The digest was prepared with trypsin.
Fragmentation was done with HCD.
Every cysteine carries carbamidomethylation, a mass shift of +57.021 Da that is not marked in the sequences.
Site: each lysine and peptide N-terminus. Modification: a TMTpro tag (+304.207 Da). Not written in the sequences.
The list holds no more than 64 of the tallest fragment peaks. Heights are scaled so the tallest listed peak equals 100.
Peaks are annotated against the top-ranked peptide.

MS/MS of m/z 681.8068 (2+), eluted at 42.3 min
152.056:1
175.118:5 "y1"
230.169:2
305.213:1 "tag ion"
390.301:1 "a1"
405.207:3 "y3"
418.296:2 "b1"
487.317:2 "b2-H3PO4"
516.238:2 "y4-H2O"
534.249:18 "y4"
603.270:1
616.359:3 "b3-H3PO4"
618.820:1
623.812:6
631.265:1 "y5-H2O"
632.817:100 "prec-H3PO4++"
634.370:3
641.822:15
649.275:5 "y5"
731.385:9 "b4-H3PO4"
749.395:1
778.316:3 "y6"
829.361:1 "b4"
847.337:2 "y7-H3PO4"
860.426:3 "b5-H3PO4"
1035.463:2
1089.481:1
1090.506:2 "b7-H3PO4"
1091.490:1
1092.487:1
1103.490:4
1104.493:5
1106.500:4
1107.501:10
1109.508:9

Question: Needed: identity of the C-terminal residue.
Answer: That is arginine (R).

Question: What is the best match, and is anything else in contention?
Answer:
* IS[+79.9663]EDETER - firm

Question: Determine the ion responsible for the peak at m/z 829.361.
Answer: m/z 829.361 corresponds to b4, i.e. the first 4 residues (ISED), charge 1+.